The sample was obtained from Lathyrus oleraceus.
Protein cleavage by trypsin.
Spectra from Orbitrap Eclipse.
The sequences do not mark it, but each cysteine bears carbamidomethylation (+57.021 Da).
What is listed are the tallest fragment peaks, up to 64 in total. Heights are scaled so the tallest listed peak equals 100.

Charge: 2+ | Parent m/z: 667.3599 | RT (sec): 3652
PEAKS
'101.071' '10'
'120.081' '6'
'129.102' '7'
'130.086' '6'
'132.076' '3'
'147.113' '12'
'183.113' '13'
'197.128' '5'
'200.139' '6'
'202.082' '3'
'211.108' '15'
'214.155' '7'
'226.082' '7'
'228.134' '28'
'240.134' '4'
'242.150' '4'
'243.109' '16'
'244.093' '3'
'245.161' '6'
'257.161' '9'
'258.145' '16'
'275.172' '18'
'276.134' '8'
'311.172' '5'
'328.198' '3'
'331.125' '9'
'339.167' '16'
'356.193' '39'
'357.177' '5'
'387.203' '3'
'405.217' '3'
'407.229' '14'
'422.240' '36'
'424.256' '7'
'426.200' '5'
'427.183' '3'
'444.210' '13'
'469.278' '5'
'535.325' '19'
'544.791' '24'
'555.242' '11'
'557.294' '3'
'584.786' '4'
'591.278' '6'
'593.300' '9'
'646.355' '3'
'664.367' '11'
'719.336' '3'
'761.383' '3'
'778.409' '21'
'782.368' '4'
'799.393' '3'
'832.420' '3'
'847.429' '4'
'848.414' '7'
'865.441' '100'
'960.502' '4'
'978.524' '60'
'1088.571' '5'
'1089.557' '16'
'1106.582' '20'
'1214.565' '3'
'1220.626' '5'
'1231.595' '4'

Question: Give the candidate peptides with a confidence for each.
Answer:
1) LNQLSNELFQK [99%]

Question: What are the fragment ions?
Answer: 147.113 = y1; 275.172 = y2; 422.240 = y3; 535.325 = y4; 664.367 = y5; 778.409 = y6; 865.441 = y7; 978.524 = y8; 1106.582 = y9; 1220.626 = y10; 228.134 = b2; 356.193 = b3; 469.278 = b4; 799.393 = b7; 129.102 = y1-H2O; 130.086 = y1-NH3; 257.161 = y2-H2O; 258.145 = y2-NH3; 405.217 = y3-NH3; 646.355 = y5-H2O; 761.383 = y6-NH3; 847.429 = y7-H2O; 848.414 = y7-NH3; 1088.571 = y9-H2O; 1089.557 = y9-NH3; 544.791 = y9-H2O++; 211.108 = b2-NH3; 339.167 = b3-NH3; 782.368 = b7-NH3; 200.139 = a2; 328.198 = a3; 202.082 = int. SN; 214.155 = int. QL-CO; 226.082 = int. NE-H2O; 242.150 = int. QL; 243.109 = int. NQ; 244.093 = int. NE; 276.134 = int. FQ; 331.125 = int. SNE; 357.177 = int. NEL; 444.210 = int. LSNE; 101.071 = Imm-Q; 120.081 = Imm-F

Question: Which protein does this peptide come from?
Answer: Protein TIC 214 (ycf1, A0A0F6NG81, Pisum sativum), residues 417 to 427 (other genes whose proteins hold it: 1).

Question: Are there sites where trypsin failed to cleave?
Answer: None present.

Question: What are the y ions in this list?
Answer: y1, y2, y3, y4, y5, y6, y7, y8, y9 and y10.

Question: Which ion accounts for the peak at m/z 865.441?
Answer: The ion at m/z 865.441 is y7, corresponding to the last 7 residues (SNELFQK), charge 1+.